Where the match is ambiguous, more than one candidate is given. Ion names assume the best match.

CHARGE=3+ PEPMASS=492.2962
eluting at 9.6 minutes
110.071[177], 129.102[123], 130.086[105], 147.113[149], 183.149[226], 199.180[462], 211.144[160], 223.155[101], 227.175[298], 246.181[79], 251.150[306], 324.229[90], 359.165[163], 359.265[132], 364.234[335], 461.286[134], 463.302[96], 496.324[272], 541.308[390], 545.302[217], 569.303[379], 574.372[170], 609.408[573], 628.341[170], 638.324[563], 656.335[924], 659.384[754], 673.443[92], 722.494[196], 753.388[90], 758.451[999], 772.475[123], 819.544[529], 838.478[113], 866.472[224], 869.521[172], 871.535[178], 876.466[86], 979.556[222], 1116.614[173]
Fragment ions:
| m/z | ion |
|---|---|
| 147.113 | y1 +K |
| 246.181 | y2 +V |
| 359.265 | y3 +I |
| 496.324 | y4 +H |
| 609.408 | y5 +L |
| 722.494 | y6 +I |
| 819.544 | y7 +P |
| 359.165 | b3 +DSR |
| 569.303 | b5 +PL |
| 656.335 | b6 +S |
| 753.388 | b7 +P |
| 866.472 | b8 +I |
| 979.556 | b9 +L |
| 1116.614 | b10 +H |
| 129.102 | y1-H2O |
| 130.086 | y1-NH3 |
| 638.324 | b6-H2O |
| 541.308 | a5 |
| 628.341 | a6 |
| 838.478 | a8 |
| 183.149 | internal-PL-CO |
| 199.180 | internal-IL-CO |
| 211.144 | internal-PL |
| 223.155 | internal-LH-CO |
| 227.175 | internal-IL |
| 251.150 | internal-LH |
| 324.229 | internal-PIL |
| 364.234 | internal-ILH |
| 461.286 | internal-PILH |
| 463.302 | internal-LHIV |
| 574.372 | internal-PILHI |
| 673.443 | internal-PILHIV |
| 110.071 | imm H |
Plausible peptides:
- DSRPLSPILHIVK	0.99
Monoisotopic mass: 1473.8667 Da | Residues the ladder does not order: D1-R3, P4-L5

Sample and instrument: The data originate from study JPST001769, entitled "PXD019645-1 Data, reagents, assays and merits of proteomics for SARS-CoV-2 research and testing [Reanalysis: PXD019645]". The sample was digested using trypsin. Tandem mass spectra were obtained on Orbitrap Fusion Lumos.